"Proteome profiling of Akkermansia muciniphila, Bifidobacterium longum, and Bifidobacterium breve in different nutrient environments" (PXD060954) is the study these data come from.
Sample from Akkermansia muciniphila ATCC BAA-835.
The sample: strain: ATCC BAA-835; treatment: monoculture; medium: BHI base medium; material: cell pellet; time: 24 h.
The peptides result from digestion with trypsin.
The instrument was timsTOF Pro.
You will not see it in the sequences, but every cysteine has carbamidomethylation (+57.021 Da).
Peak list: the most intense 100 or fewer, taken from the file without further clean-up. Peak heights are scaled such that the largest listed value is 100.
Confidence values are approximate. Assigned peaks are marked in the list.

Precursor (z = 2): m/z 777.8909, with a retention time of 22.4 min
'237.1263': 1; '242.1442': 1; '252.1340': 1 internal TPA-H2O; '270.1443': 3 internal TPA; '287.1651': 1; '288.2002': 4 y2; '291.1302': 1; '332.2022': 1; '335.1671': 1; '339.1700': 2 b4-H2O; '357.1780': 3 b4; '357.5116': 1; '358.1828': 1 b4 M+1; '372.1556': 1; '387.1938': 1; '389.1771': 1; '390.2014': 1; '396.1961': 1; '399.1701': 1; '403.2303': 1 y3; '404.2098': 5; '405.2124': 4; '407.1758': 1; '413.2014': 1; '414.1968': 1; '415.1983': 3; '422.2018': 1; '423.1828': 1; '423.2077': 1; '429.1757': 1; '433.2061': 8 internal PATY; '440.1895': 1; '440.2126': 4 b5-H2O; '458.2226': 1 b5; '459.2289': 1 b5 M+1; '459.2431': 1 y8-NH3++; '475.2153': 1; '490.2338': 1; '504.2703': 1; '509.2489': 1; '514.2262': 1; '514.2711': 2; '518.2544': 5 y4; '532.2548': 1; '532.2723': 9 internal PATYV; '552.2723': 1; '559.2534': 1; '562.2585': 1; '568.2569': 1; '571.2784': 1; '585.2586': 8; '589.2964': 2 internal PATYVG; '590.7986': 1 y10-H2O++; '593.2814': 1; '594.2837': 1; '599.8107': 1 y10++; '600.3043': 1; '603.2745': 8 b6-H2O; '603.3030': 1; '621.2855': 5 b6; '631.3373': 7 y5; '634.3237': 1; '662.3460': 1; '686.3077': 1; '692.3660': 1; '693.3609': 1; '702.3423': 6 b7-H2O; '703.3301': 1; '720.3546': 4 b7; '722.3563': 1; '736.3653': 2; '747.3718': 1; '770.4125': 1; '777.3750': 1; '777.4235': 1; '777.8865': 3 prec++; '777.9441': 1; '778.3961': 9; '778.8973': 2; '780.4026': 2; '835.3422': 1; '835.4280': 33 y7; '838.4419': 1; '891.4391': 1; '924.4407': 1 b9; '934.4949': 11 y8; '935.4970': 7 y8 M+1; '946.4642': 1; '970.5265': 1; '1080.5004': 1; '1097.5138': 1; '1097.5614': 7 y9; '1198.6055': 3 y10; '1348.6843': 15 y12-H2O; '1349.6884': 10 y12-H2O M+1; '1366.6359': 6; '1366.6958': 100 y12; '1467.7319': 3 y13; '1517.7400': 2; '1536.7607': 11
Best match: STPATYVGFLDDIR
Confidence: 0.99
Could also be: none found
Molecular formula: C70H107N17O23 | Protein's organism: Akkermansia muciniphila